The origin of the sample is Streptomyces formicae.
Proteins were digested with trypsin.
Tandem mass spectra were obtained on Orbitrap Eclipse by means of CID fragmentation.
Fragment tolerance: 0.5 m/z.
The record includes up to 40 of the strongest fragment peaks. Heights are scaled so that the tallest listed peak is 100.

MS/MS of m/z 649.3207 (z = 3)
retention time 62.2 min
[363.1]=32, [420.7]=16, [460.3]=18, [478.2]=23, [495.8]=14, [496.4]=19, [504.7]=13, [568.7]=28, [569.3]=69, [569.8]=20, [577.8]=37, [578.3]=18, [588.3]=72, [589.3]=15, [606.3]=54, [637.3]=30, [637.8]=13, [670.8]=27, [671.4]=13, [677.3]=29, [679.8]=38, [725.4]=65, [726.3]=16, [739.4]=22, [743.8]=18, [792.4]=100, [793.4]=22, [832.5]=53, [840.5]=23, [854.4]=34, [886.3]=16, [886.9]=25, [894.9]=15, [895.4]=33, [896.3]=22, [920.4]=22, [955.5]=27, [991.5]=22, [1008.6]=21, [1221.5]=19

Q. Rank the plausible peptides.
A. (tmtpro)-WDADQATEHGAWVR [99%]

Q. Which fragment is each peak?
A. [(792.4, "b4"), (588.3, "y5"), (725.4, "y6"), (606.3, "b2"), (679.8, "b9^2"), (577.8, "y10^2"), (854.4, "y7"), (363.1, "y6^2"), (677.3, "b3"), (568.7, "y10-18^2"), (955.5, "y8"), (670.8, "y12^2 or b9-18^2"), (478.2, "y8^2"), (793.4, "b4 M+1"), (991.5, "b6"), (920.4, "b5"), (1221.5, "b8"), (460.3, "y3"), (743.8, "b11^2"), (886.3, "b13^2"), (726.3, "y6 M+1"), (589.3, "y5 M+1"), (504.7, "y9-18^2")]

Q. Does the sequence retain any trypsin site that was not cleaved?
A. Missed cleavages: none.

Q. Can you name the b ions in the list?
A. b2, b3, b4, b5, b6, b8, b9, b11 and b13.

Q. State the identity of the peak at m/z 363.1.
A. The ion y6^2 accounts for m/z 363.1: the last 6 residues (HGAWVR), charge 2+.

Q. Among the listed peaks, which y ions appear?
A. y3, y5, y6, y7, y8 and y10.